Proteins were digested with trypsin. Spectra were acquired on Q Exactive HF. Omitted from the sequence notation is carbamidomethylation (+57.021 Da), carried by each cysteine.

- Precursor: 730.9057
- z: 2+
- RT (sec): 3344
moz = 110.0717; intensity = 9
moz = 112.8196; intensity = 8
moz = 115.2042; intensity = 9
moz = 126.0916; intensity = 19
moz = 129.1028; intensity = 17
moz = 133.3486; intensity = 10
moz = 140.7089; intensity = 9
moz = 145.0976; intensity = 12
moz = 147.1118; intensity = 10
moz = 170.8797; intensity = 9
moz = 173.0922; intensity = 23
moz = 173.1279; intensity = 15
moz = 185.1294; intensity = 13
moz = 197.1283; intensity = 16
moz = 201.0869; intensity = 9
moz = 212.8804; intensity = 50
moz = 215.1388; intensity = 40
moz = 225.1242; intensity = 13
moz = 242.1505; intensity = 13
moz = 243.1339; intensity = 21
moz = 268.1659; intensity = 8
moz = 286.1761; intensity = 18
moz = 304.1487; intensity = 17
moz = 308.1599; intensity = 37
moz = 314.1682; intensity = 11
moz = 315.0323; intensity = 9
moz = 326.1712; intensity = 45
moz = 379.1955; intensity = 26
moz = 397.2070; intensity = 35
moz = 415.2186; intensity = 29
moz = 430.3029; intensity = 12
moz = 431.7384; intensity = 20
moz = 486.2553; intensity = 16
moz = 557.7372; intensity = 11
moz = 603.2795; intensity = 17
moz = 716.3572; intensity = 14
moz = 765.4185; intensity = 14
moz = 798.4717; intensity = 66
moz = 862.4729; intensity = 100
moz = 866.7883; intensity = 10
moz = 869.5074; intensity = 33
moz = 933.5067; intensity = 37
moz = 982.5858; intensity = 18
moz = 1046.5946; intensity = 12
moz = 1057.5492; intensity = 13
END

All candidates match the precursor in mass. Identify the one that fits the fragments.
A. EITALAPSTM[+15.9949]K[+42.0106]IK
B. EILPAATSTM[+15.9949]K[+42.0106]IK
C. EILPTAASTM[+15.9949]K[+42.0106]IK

EITALAPSTM[+15.9949]K[+42.0106]IK, choice A. Matching b and y ions: 9 for A, 4 for B and 4 for C.

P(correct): 98%
Ion assignments:
126.0916: immonium K(ac)-NH3
129.1028: y1-H2O
145.0976: int TA-CO
147.1118: y1
173.0922: int TA
185.1294: int AL
215.1388: a2
225.1242: b2-H2O
243.1339: b2
268.1659: int ITA-H2O
286.1761: int ITA
326.1712: b3-H2O
397.2070: b4-H2O
415.2186: b4
430.3029: y3
431.7384: y7^2
603.2795: int PSTM[+15.9949]K[+42.0106]
765.4185: y6
798.4717: y7-CH4SO
862.4729: y7
869.5074: y8-CH4SO
933.5067: y8
1046.5946: y9